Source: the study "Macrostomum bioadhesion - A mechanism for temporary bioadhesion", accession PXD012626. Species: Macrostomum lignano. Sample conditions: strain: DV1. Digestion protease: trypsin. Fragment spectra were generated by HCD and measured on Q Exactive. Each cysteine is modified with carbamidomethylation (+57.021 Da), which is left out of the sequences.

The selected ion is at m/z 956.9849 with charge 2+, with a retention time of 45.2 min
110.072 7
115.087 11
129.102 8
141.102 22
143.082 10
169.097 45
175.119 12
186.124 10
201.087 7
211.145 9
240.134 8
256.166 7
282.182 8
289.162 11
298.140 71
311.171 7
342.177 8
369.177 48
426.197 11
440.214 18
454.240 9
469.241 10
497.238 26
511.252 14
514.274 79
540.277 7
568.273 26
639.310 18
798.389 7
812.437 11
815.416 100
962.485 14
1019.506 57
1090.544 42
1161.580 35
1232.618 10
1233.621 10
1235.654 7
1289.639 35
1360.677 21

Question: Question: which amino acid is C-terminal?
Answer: Arginine, symbol R.

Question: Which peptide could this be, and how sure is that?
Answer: AALPAEAGAAAGFPGFPGAGGR 99%

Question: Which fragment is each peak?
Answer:
| m/z | ion |
|---|---|
| 175.12 | y1 +R |
| 289.16 | y3 +GG |
| 514.27 | y6 +PGA |
| 815.42 | y9 +PGF |
| 962.49 | y10 +F |
| 1019.51 | y11 +G |
| 1090.54 | y12 +A |
| 1161.58 | y13 +A |
| 1232.62 | y14 +A |
| 1289.64 | y15 +G |
| 1360.68 | y16 +A |
| 143.08 | b2 +AA |
| 256.17 | b3 +L |
| 798.39 | y9-17 |
| 115.09 | a2 |
| 141.10 | int PA-28 |
| 169.10 | int PA |
| 201.09 | int AE |
| 211.15 | int LP |
| 282.18 | int ALP |
| 298.14 | int PAE |
| 369.18 | int PAEA |
| 426.20 | int PAEAG |
| 497.24 | int PAEAGA |
| 1233.62 | y14 M+1 |

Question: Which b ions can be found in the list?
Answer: b2 and b3.

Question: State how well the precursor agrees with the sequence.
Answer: The deviation from the calculated m/z of 956.9868 is -2.0 ppm.

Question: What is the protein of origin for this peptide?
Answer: ADP-ribosylation factor-like protein 6 (A0A1I8HJM1), residues 204 to 225; number of other genes with the same peptide: 4.

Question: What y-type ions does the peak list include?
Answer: y1, y3, y6, y9, y10, y11, y12, y13, y14, y15 and y16.